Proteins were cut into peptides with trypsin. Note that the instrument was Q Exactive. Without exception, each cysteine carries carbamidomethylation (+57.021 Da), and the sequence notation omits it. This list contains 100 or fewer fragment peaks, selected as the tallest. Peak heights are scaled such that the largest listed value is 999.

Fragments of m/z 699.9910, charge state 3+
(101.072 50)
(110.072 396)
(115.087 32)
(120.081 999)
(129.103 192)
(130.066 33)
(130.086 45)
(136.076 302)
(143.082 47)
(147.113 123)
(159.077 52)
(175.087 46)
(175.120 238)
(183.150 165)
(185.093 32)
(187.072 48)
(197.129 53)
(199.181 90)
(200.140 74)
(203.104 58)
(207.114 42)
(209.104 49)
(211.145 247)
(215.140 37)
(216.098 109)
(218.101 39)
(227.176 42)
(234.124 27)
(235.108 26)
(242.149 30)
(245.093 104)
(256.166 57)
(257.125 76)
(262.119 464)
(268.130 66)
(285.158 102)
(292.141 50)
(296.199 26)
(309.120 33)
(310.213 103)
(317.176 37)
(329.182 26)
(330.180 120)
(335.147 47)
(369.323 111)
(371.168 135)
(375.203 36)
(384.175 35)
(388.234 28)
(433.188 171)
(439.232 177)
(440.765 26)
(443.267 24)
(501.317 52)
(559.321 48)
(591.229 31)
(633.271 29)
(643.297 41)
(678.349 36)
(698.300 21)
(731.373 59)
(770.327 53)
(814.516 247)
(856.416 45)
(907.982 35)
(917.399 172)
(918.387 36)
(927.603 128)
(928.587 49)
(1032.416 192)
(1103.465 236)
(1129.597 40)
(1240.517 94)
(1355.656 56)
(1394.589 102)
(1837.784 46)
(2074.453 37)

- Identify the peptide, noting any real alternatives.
  1. FNLLDTPGHADFSEDTYR (almost certain)

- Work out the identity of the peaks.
  120.081	imm F
262.119	b2
110.072	imm H
136.076	imm Y
175.120	y1
1103.465	y9
1032.416	y8
439.232	y3
917.399	y7
245.093	b2-NH3
1394.589	y12
1240.517	y10
199.181	int. LL-CO
770.327	y6
159.077	int. AD-CO
292.141	int. PGH
209.104	int. HA
187.072	int. AD
227.176	int. LL
207.114	int. FS-CO
375.203	b3
234.124	a2
235.108	int. FS